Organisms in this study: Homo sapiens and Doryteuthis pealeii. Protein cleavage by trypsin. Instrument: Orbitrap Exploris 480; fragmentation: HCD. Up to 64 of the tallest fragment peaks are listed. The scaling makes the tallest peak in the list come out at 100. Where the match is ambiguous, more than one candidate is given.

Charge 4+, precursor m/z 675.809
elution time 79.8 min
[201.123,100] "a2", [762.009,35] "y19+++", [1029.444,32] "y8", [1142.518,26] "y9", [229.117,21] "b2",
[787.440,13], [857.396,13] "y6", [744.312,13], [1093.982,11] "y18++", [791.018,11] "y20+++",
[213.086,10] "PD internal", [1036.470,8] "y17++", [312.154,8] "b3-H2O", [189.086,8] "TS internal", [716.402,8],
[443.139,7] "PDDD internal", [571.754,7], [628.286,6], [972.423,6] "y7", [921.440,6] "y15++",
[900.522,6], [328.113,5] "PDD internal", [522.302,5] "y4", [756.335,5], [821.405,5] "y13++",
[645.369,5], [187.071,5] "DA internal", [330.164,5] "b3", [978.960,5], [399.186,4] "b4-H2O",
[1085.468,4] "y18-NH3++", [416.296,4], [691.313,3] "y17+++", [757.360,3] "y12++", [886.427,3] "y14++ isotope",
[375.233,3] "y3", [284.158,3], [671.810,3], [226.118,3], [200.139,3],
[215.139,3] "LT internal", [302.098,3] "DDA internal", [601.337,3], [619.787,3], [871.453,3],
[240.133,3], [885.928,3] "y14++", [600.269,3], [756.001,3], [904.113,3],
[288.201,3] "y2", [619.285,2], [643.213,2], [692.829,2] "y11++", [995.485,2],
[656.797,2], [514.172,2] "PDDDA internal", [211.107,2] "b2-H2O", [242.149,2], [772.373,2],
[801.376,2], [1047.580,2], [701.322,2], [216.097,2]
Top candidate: DLTSPDDDAEKENKLGDIC(+119.00)FSLR
Est. probability: 90%
Modified residues: cysteinylation on C19; Bond coverage: 17 of 22; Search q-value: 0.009